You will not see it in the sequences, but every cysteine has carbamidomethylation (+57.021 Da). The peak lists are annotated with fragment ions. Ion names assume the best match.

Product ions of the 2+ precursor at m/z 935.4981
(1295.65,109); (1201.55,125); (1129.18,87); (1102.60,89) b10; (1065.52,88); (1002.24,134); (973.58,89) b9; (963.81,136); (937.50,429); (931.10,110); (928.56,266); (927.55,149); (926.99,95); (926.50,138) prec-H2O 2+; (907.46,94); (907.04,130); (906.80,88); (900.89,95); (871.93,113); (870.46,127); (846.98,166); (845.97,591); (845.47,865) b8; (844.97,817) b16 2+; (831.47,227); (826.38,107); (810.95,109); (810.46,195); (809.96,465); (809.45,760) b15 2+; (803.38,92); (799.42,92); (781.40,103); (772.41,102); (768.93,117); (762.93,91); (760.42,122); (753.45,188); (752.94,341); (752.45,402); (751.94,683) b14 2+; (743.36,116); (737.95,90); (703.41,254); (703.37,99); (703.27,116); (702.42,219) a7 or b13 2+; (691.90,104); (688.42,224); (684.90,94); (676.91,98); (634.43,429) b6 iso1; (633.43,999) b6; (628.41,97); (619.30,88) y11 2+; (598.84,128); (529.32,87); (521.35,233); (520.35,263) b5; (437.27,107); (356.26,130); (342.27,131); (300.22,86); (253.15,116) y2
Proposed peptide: IIGHVLPDKETSLVDAY
Certainty: 99%
Competing matches: -
Chemical formula: C85H136N20O27 | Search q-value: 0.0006 | Protein: Dihydropyrimidinase-related protein 5 (DPYSL5, Q9BPU6) | Protein positions: 97-113 | Protein's organism: Homo sapiens | Specificity: one end was not made by the enzyme | Stretches of unproven order: I1-V5, P7-D8, T11-V14

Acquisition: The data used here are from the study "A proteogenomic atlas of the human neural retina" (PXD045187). Biological source: Homo sapiens. Experimental condition: material: neural retina; clinical group: healthy (no visual impairment). The sample was digested using chymotrypsin. These spectra were measured on timsTOF Pro 2. Low-resolution MS/MS; allow 0.5 m/z on fragment masses.